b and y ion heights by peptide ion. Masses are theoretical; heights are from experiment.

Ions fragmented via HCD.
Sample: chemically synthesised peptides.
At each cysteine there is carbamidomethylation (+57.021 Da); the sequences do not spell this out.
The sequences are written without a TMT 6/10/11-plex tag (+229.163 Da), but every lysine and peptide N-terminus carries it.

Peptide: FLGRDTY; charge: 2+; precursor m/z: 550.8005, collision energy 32
182.081; 0.32 (y1) / 283.129; 0.18 (y2)
352.226; 0.28 (b4²⁺) / 377.239; 0.26 (b1)
409.740; 1.00 (b5²⁺) / 460.264; 0.34 (b6²⁺)
490.323; 0.21 (b2) / 547.344; 0.17 (b3)
611.278; 0.11 (y5) / 724.362; 0.24 (y6)

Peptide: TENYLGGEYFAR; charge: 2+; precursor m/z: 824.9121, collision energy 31
175.119; 0.81 (y1) / 246.156; 0.11 (y2)
331.218; 0.41 (b1) / 393.224; 0.11 (y3)
460.260; 0.62 (b2) / 556.288; 0.75 (y4)
574.303; 0.34 (b3) / 737.367; 0.65 (b4)
742.352; 0.13 (y6) / 799.373; 0.64 (y7)
850.451; 0.74 (b5) / 907.472; 0.25 (b6)
912.457; 0.41 (y8) / 964.494; 0.20 (b7)
1075.521; 0.32 (y9) / 1093.536; 1.00 (b8)
1189.564; 0.50 (y10) / 1256.600; 0.48 (b9)
1318.606; 0.45 (y11) / 1403.668; 0.32 (b10)
1474.705; 0.36 (b11)

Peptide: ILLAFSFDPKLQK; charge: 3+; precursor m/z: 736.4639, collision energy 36
343.254; 0.10 (b1) / 376.276; 0.03 (y1)
456.338; 0.10 (b2) / 487.842; 0.01 (y4²⁺)
504.334; 0.03 (y2) / 536.368; 1.00 (y5²⁺)
569.422; 0.10 (b3) / 593.882; 0.02 (y6²⁺)
617.418; 0.03 (y3) / 640.460; 0.10 (b4)
710.932; 0.02 (y8²⁺) / 784.466; 0.03 (y9²⁺)
787.528; 0.05 (b5) / 795.987; 0.01 (b10²⁺)
819.985; 0.03 (y10²⁺) / 874.560; 0.03 (b6)
876.527; 0.03 (y11²⁺) / 933.069; 0.04 (y12²⁺)
1071.729; 0.04 (y5) / 1136.655; 0.24 (b8)

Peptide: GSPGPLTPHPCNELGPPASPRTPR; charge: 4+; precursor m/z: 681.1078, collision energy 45
175.119; 0.19 (y1) / 272.172; 0.13 (y2)
287.192; 0.10 (b1) / 313.690; 0.02 (y5²⁺)
373.219; 0.05 (y3) / 374.224; 0.31 (b2)
441.251; 0.04 (y8²⁺) / 471.276; 0.02 (b3)
489.778; 0.08 (y9²⁺) / 518.288; 0.15 (y10²⁺)
528.298; 1.00 (b4) / 537.301; 0.04 (b9²⁺)
550.279; 0.03 (y15³⁺) / 574.830; 0.10 (y11²⁺)
625.351; 0.04 (b5) / 626.373; 0.04 (y5)
628.316; 0.02 (y17³⁺) / 639.352; 0.04 (y12²⁺)
665.842; 0.02 (b11²⁺) / 696.373; 0.13 (y13²⁺)
713.405; 0.04 (y6) / 722.864; 0.03 (b12²⁺)
738.435; 0.25 (b6) / 776.388; 0.10 (y14²⁺)
784.442; 0.02 (y7) / 787.385; 0.06 (b13²⁺)
824.915; 0.21 (y15²⁺) / 839.482; 0.23 (b7)
881.495; 0.04 (y8) / 893.444; 0.04 (y16²⁺)
941.971; 0.04 (y17²⁺) / 1035.569; 0.06 (y10)
1073.594; 0.05 (b9) / 1148.653; 0.02 (y11)

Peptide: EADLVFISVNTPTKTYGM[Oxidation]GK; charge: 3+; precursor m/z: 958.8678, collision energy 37
359.213; 0.29 (b1) / 376.276; 0.12 (y1)
430.250; 0.14 (b2) / 433.297; 0.21 (y2)
545.277; 1.00 (b3) / 580.333; 0.02 (y3)
637.354; 0.04 (y4) / 658.361; 0.60 (b4)
728.915; 0.11 (y9²⁺) / 757.429; 0.83 (b5)
779.439; 0.03 (y10²⁺) / 800.417; 0.04 (y5)
836.461; 0.03 (y11²⁺) / 901.465; 0.03 (y6)
904.498; 0.51 (b6) / 929.511; 0.04 (y13²⁺)
987.569; 0.04 (b14²⁺) / 1017.582; 0.22 (b7)
1038.093; 0.03 (b15²⁺) / 1059.587; 0.03 (y15²⁺)
1104.614; 0.12 (b8) / 1203.682; 0.03 (b9)
1317.725; 0.04 (b10) / 1418.773; 0.03 (b11)
1456.823; 0.03 (y9)

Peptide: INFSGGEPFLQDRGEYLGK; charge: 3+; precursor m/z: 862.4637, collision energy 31
343.254; 0.28 (b1) / 376.276; 0.18 (y1)
433.297; 0.12 (y2) / 457.297; 0.12 (b2)
526.309; 0.59 (y7²⁺) / 546.381; 0.09 (y3)
583.822; 0.04 (y8²⁺) / 604.366; 0.11 (b3)
691.398; 0.10 (b4) / 704.393; 0.03 (y10²⁺)
709.445; 0.18 (y4) / 748.419; 0.04 (b5)
805.441; 0.04 (b6) / 826.454; 1.00 (y12²⁺)
845.941; 0.13 (b13²⁺) / 895.509; 0.13 (y6)
919.486; 0.09 (y14²⁺) / 934.483; 0.59 (b7)
938.973; 0.15 (b15²⁺) / 947.997; 0.18 (y15²⁺)
991.513; 0.29 (y16²⁺) / 1020.505; 0.06 (b16²⁺)
1051.610; 0.04 (y7) / 1065.047; 0.16 (y17²⁺)
1077.047; 0.06 (b17²⁺) / 1105.558; 0.06 (b18²⁺)
1122.068; 0.65 (y18²⁺) / 1178.604; 0.28 (b9)
1291.688; 0.08 (b10) / 1534.774; 0.19 (b12)

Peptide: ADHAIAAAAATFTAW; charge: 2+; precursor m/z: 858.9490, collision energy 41
205.097; 0.10 (y1) / 276.134; 0.05 (y2)
301.207; 0.01 (b1) / 416.234; 0.20 (b2)
440.248; 1.00 (b7²⁺) / 475.766; 0.49 (b8²⁺)
511.285; 0.13 (b9²⁺) / 546.804; 0.01 (b10²⁺)
553.293; 0.16 (b3) / 624.330; 0.30 (b4)
737.414; 0.13 (b5) / 808.451; 0.11 (b6)
879.489; 0.09 (b7) / 950.526; 0.06 (b8)
1021.563; 0.04 (b9)

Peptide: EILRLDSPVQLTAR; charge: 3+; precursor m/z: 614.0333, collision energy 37
175.119; 0.35 (y1) / 246.156; 0.04 (y2)
347.204; 0.05 (y3) / 359.213; 0.07 (b1)
371.245; 0.11 (b4²⁺) / 392.737; 0.03 (y7²⁺)
427.787; 0.01 (b5²⁺) / 460.288; 0.06 (y4)
472.297; 0.10 (b2) / 485.300; 1.00 (b6²⁺)
528.816; 0.16 (b7²⁺) / 577.343; 0.02 (b8²⁺)
585.381; 0.07 (b3) / 588.346; 0.11 (y5)
626.877; 0.12 (b9²⁺) / 628.359; 0.02 (y11²⁺)
687.415; 0.05 (y6) / 690.906; 0.24 (b10²⁺)
741.444; 0.09 (y13²⁺) / 747.448; 0.09 (b11²⁺)
784.468; 0.18 (y7) / 797.972; 0.07 (b12²⁺)
833.490; 0.04 (b13²⁺) / 871.500; 0.30 (y8)
986.527; 0.03 (y9) / 1099.611; 0.03 (y10)

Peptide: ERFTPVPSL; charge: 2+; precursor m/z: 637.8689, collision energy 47
132.102; 0.22 (y1) / 219.134; 1.00 (y2)
316.187; 1.00 (y3) / 359.213; 0.64 (b1)
382.219; 0.33 (b4²⁺) / 430.745; 0.40 (b5²⁺)
480.279; 0.18 (b6²⁺) / 512.308; 0.04 (y5)
515.314; 0.58 (b2) / 528.806; 0.04 (b7²⁺)
662.382; 0.13 (b3) / 760.424; 0.02 (y7)
763.430; 0.20 (b4) / 860.483; 0.24 (b5)
916.525; 0.04 (y8) / 959.551; 0.11 (b6)

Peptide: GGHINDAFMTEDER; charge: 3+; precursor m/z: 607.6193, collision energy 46
175.119; 0.32 (y1) / 241.140; 0.25 (b3²⁺)
287.192; 0.07 (b1) / 297.682; 0.06 (b4²⁺)
304.162; 0.61 (y2) / 344.213; 0.47 (b2)
354.703; 0.16 (b5²⁺) / 412.217; 0.33 (b6²⁺)
419.188; 0.05 (y3) / 447.735; 0.04 (b7²⁺)
481.272; 1.00 (b3) / 548.231; 0.02 (y4)
594.356; 0.05 (b4) / 649.279; 0.08 (y5)
708.399; 0.02 (b5) / 780.319; 0.07 (y6)
823.426; 0.05 (b6) / 927.388; 0.04 (y7)
998.425; 0.03 (y8)